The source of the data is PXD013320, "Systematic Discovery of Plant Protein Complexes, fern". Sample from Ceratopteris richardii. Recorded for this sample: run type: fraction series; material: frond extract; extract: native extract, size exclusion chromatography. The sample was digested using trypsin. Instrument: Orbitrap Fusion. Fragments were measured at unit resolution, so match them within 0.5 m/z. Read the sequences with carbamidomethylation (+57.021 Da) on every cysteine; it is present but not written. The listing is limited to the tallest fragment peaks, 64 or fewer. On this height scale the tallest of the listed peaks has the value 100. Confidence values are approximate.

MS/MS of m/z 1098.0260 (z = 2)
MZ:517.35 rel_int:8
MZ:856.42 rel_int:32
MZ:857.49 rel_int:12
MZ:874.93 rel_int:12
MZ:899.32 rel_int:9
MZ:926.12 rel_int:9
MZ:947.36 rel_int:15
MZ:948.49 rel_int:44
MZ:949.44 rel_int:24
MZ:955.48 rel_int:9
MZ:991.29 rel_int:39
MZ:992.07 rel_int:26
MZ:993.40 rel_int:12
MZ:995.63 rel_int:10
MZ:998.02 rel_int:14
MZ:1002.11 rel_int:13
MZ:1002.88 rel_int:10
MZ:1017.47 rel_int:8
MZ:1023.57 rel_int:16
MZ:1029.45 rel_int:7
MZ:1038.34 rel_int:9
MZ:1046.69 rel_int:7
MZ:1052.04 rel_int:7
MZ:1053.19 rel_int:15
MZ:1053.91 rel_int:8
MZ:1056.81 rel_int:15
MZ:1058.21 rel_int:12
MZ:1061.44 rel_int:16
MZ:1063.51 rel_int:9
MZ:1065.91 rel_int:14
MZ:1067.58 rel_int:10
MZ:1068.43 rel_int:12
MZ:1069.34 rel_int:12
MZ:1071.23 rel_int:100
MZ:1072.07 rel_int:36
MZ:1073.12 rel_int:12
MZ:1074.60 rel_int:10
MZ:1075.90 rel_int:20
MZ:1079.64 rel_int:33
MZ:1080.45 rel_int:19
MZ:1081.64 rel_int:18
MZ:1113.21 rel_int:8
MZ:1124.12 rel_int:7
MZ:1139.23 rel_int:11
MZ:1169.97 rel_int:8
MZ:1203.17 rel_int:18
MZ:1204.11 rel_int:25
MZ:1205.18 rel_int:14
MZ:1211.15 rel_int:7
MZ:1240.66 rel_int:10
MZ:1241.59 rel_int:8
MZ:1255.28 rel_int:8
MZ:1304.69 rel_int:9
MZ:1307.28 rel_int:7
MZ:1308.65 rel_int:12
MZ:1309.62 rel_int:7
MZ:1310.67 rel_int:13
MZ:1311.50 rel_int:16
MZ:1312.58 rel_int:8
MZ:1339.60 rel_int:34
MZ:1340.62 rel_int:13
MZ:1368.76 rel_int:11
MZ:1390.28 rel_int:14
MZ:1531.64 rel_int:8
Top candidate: WFDTNYHYIVPELGPDTK [good, 90%]
Molecular formula: C104H143N23O30
Share of listed intensity explained: 17%
Cleavages seen: 6 of 17
Precursor neutral mass: 2194.037 Da
Residues the ladder does not order: W1-N5, H7-Y8, P11-L13, G14-K18
Fragment assignments:
1339.60	b10
856.42	y8
947.36	b7-NH3
1340.62	b10 iso1
1068.43	y10
857.49	y8 iso1
1368.76	y12
1240.66	b9
955.48	y9
517.35	y5
1531.64	y13
1241.59	b9 iso1